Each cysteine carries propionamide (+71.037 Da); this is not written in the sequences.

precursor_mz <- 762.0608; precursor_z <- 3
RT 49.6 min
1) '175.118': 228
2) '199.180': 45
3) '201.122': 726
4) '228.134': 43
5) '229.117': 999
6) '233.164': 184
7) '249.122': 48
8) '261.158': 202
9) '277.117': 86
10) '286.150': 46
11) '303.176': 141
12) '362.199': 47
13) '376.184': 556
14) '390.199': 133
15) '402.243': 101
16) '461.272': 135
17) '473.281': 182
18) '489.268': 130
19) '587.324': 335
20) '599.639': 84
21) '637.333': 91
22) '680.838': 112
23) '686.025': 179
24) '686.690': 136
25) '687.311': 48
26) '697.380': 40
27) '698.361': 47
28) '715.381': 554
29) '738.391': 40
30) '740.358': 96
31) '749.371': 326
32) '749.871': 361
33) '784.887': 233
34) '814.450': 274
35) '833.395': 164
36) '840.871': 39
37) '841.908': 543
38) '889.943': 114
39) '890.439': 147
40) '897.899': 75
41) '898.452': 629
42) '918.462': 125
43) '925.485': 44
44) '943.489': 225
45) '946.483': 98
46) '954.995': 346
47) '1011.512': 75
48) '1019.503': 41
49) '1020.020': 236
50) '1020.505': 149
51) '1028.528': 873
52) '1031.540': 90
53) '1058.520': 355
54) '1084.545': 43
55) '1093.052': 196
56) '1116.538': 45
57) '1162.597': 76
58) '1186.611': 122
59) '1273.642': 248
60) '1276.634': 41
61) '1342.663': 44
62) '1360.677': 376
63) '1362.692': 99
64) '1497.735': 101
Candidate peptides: {"VEFLLNAHSSKDEVQNAVQR": "99%"}
Theoretical neutral mass: 2283.1608 Da | Precursor mass error: -0.1 ppm | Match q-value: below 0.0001 | Source protein: Collagen alpha-3(VI) chain (COL6A3, P12111) | Location: 1282-1301 | Stretches of unproven order: none
Annotated peaks:
175.118	y1
201.122	a2
228.134	int. LN
229.117	b2
233.164	int. FL-CO
249.122	int. EF-CO
261.158	int. FL
277.117	int. EF
286.150	y2-NH3
303.176	y2
376.184	b3
390.199	int. EFL
402.243	y3
461.272	a4
473.281	y4
489.268	b4
587.324	y5
680.838	y12++
686.025	y18+++
698.361	y6-NH3
715.381	y6
740.358	y13-H2O++
749.371	y13++
749.871	y13++ 13C
784.887	y14++
814.450	y7
833.395	y15-NH3++
841.908	y15++
889.943	y16-NH3++
890.439	y16-NH3++ 13C
898.452	y16++
925.485	y8-H2O
943.489	y8
946.483	y17-NH3++
954.995	y17++
1011.512	b9
1020.020	y18-NH3++
1028.528	y18++
1058.520	y9
1084.545	y19-NH3++
1093.052	y19++
1186.611	y10
1273.642	y11
1342.663	y12-H2O
1360.677	y12
1497.735	y13

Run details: The sample under study is from Homo sapiens. Sample details: material: brain tissue, Brodmann area 39; extract: sarkosyl-insoluble fraction; clinical group: Pick's disease. Peptides were produced with trypsin as the protease. Instrument: Q Exactive HF, HCD.